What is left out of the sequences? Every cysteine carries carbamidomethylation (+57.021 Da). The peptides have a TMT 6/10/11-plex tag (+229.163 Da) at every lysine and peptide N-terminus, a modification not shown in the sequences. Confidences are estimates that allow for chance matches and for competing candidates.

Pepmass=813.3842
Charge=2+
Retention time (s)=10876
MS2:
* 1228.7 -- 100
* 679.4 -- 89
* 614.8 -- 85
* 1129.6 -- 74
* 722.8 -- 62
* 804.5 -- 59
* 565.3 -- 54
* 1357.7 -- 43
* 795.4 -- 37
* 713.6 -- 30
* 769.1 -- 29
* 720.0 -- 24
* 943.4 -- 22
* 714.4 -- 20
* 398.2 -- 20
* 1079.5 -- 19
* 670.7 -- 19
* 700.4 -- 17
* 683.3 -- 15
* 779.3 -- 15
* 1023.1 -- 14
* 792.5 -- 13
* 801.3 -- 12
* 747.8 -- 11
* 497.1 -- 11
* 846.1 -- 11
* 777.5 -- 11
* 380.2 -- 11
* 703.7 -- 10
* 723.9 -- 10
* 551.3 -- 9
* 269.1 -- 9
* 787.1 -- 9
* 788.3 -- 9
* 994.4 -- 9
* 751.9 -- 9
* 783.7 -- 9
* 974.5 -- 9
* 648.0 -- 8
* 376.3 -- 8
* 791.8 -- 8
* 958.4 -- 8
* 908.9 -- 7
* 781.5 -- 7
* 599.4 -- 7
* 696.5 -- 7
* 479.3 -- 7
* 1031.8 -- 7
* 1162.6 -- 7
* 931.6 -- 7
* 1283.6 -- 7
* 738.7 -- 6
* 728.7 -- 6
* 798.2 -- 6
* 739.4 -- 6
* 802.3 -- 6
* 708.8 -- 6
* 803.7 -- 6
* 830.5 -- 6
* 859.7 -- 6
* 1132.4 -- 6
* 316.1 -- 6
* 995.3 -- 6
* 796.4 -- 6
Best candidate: LQQDDNWVESY
Est. probability: 0.99
Runners-up: none
Monoisotopic mass: 1624.7572 Da
Mass error: -2.1 ppm
Share of listed intensity explained: 35%
Bond coverage: 7 of 10
Precursor neutral mass: 1624.754 Da
Termini: one end was not made by the enzyme
Fragment annotation: 269.1 y2, 380.2 y3-H2O, 398.2 y3, 479.3 y4-H2O, 599.4 b3, 683.3 y5, 696.5 b4-H2O, 714.4 b4, 779.3 y6-H2O, 804.5 p-H2O++, 943.4 b6, 1129.6 b7, 1228.7 b8, 1283.6 y10, 1357.7 b9

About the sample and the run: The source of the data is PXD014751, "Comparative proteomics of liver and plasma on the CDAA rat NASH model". The biological source of the sample is Rattus norvegicus. Conditions of this sample: strain: Han Wistar (RjHan:WI); time: 12 weeks on diet; diet: CDAA and CSAA animals mixed in one TMT plex. Digestion: trypsin. Precursors were fragmented using CID; instrument: Orbitrap Fusion Lumos. MS2 resolution: low (0.5 m/z tolerance).